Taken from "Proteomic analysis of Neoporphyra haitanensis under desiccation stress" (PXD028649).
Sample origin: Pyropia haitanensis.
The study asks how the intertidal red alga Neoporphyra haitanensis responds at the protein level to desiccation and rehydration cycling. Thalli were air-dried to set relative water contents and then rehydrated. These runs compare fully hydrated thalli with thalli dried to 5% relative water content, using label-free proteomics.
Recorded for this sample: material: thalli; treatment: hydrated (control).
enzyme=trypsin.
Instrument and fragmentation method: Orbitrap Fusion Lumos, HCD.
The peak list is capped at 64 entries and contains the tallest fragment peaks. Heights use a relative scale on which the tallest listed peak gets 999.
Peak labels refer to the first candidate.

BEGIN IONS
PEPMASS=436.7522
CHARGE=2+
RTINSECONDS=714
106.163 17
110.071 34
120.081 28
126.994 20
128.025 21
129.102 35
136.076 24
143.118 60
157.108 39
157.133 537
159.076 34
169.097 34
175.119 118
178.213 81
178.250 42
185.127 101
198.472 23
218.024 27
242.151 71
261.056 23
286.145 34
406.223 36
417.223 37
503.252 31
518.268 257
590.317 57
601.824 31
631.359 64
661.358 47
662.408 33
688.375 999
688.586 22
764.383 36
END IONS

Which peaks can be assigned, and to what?
m/z 157.108: y1-H2O
m/z 157.133: a2
m/z 175.119: y1
m/z 185.127: b2
m/z 242.151: b3
m/z 417.223: y3
m/z 518.268: y4
m/z 631.359: y5
m/z 688.375: y6

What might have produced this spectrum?
AIGITNQR
Assignment confidence: 0.99
Other contenders: none in contention